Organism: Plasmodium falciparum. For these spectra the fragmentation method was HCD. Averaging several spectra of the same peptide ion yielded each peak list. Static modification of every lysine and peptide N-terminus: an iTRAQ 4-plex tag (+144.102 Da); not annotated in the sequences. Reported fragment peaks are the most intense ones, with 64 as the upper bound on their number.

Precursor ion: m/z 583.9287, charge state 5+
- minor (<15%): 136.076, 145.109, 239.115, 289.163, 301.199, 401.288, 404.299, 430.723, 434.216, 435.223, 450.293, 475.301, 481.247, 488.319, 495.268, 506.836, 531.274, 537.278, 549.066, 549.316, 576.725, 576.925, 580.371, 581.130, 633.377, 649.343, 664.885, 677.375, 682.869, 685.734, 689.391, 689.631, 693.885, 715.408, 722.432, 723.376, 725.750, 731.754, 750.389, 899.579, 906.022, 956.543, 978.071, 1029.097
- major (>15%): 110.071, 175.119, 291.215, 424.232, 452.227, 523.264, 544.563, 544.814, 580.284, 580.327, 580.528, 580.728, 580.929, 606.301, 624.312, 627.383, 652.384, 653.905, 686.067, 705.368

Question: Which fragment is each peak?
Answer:
m/z 175.119: y1
m/z 401.288: y3
m/z 627.383: y5
m/z 899.579: y6
m/z 450.293: y6^2
m/z 506.836: y7^2
m/z 580.371: y8^2
m/z 653.905: y9^2
m/z 633.377: y13^3
m/z 978.071: y14^2
m/z 652.384: y14^3
m/z 686.067: y15^3
m/z 731.754: y16^3
m/z 289.163: b2
m/z 452.227: b3
m/z 523.264: b4
m/z 624.312: b5
m/z 723.376: b6
m/z 430.723: b7^2
m/z 481.247: b8^2
m/z 537.278: b13^3
m/z 434.216: b3-18
m/z 606.301: b5-18
m/z 705.368: b6-18
m/z 424.232: a3
m/z 495.268: a4
m/z 580.327: precursor-18^5
m/z 580.528: precursor-17^5
m/z 239.115: int HT
m/z 435.223: int YATV
m/z 110.071: H immonium
m/z 136.076: Y immonium
m/z 145.109: cleaved tag
m/z 580.728: precursor-17^5 iso1
m/z 580.929: precursor-17^5 iso2
m/z 581.130: precursor-17^5 iso3

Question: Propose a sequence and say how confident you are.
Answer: GSYATVHTGGFKDFFLKPELLR (99%)

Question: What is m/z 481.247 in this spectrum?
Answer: At m/z 481.247: b8^2, corresponding to the first 8 residues (GSYATVHT), charge 2+.

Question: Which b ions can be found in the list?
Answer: b2, b3, b4, b5, b6, b7, b8 and b13.

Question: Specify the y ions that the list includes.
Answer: y1, y3, y5, y6, y7, y8, y9, y13, y14, y15 and y16.